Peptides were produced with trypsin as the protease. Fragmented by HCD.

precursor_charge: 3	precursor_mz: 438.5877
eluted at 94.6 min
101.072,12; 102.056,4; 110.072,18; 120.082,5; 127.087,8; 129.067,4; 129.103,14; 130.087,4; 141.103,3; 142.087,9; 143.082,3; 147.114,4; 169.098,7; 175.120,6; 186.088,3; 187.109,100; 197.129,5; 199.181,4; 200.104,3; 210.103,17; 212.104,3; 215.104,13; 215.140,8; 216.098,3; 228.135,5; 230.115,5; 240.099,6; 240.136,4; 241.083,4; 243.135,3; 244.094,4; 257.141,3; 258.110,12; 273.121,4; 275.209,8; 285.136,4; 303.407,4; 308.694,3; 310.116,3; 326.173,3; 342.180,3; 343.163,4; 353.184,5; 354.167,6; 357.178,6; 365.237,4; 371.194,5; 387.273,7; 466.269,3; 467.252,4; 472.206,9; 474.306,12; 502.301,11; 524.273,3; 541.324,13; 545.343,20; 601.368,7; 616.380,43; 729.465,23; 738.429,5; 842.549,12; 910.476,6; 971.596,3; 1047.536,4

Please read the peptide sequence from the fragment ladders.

The precursor ion (m/z 438.5877, charge 3+) has a neutral mass of 1312.741 Da.

y ladder as read from the C-terminus, with water plus a proton (19.018) as the base:
y1 147.114: +128.096 = K
y2 275.209: +128.095 = K
y4 474.306: +199.097 = a gap, perhaps A + Q
y5 545.343: +71.037 = A
y6 616.380: +71.037 = A
y7 729.465: +113.085 = L/I
y8 842.549: +113.084 = L/I
y9 971.596: +129.047 = E
MH+ minus the last y ion: 342.15 = residues not identified by this step

Beginning at a proton (1.007), read the b ions from the N-terminus:
b2 215.104: +214.097 = a gap, perhaps D + V
b3 343.163: +128.059 = Q
b4 472.206: +129.043 = E

Together the steps give <214.097>QELLAA<199.097>KK, with each open stretch written as its mass. Mass does not tell L from I, so L stands for either.

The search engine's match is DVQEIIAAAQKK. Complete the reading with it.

DV weighs 214.095, for the gap of 214.097.
AQ weighs 199.096, for the gap of 199.097.
Total: 1312.735 Da calculated, 1312.741 Da from the precursor.

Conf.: very strong, 99%
Peaks accounted for: 187.11 is a2, 616.38 is y6, 729.47 is y7, 545.34 is y5, 129.10 is y1-H2O, 541.32 is y10-H2O++, 215.10 is b2, 474.31 is y4, 101.07 is imm Q, 842.55 is y8, 258.11 is int. QE, 472.21 is b4, 215.14 is int. EI-CO, 275.21 is y2, 240.10 is int. QE-H2O, 357.18 is int. VQE, 371.19 is int. QEI, 228.14 is int. VQ, 230.12 is int. QE-CO, 353.18 is int. QEI-H2O, 147.11 is y1, 365.24 is y7++, 102.06 is imm E, 343.16 is b3, 130.09 is y1-NH3, 200.10 is int. AQ, 243.14 is int. EI, 143.08 is int. AA, 342.18 is int. AAAQ, 971.60 is y9, 308.69 is y6++